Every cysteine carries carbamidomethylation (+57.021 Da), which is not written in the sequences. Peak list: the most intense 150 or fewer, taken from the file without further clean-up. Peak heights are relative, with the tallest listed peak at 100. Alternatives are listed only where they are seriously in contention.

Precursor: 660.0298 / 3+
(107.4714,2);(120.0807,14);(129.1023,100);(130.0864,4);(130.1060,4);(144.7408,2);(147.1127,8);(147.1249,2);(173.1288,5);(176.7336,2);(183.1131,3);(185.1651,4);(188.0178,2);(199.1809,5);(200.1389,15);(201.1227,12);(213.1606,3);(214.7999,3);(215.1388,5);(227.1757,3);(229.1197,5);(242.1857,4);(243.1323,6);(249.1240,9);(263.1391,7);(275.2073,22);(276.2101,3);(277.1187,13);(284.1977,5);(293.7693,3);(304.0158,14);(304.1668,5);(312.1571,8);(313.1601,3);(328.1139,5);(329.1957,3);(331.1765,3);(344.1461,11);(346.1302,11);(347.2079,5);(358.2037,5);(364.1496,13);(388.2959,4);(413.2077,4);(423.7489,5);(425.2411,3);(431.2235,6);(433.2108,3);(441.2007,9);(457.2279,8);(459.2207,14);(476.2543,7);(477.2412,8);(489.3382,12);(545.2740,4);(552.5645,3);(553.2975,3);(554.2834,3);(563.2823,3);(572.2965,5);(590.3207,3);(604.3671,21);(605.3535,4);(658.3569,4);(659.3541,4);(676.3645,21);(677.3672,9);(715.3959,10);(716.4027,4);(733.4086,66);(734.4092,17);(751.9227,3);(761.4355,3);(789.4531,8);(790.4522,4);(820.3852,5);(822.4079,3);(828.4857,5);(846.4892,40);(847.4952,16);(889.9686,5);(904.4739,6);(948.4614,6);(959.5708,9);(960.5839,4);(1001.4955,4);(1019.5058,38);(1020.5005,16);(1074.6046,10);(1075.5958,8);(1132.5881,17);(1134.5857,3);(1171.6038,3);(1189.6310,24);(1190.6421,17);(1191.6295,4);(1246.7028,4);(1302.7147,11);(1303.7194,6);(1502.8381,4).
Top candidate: AKFESLIDDLIEDTIKK
Confidence: 99%
Chemical formula: C89H148N20O30
Precursor error: +0.3 ppm
Matched intensity: 80%
Bond coverage: 15 of 16
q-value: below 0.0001
Protein: Chaperone protein DnaK (dnaK, A0AAI8MM49)
Protein positions: 297-313
Taxon: Helicobacter cinaedi
Observed mass: 1977.068 Da
Stretches of unproven order: A1-K2
Peaks accounted for: 147.1127 = y1, 275.2073 = y2, 388.2959 = y3, 489.3382 = y4, 604.3671 = y5, 733.4086 = y6, 846.4892 = y7, 423.7489 = y7²⁺, 959.5708 = y8, 1074.6046 = y9, 1189.6310 = y10, 1302.7147 = y11, 1502.8381 = y13, 751.9227 = y13²⁺, 889.9686 = y15²⁺, 200.1389 = b2, 347.2079 = b3, 476.2543 = b4, 563.2823 = b5, 676.3645 = b6, 789.4531 = b7, 904.4739 = b8, 1019.5058 = b9, 1132.5881 = b10, 129.1023 = y1-H2O, 130.0864 = y1-NH3, 715.3959 = y6-H2O, 358.2037 = y6-H2O²⁺, 828.4857 = y7-H2O, 1171.6038 = y10-H2O, 183.1131 = b2-NH3, 329.1957 = b3-H2O, 459.2207 = b4-NH3, 545.2740 = b5-H2O, 658.3569 = b6-H2O, 1001.4955 = b9-H2O, 173.1288 = internal SL-CO, 199.1809 = internal LI-CO, 201.1227 = internal SL, 215.1388 = internal TI, 227.1757 = internal LI, 229.1197 = internal ID, 242.1857 = internal IK, 243.1323 = internal IE, 249.1240 = internal FE-CO, 277.1187 = internal FE, 344.1461 = internal IDD, 364.1496 = internal FES, 457.2279 = internal LIDD, 120.0807 = immonium F, 130.1060 = y1-H2O 13C, 276.2101 = y2 13C, 677.3672 = b6 13C, 716.4027 = y6-H2O 13C, 734.4092 = y6 13C, 790.4522 = b7 13C, 847.4952 = y7 13C, 1020.5005 = b9 13C, 1190.6421 = y10 13C, 1303.7194 = y11 13C

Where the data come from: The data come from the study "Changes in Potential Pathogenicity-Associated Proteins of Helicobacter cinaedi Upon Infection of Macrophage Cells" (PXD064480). The origin of the sample is Helicobacter cinaedi CCUG 18818 = ATCC BAA-847. Sample details: strain: ATCC BAA-847. Digestion protease: trypsin. Recorded on Q Exactive HF.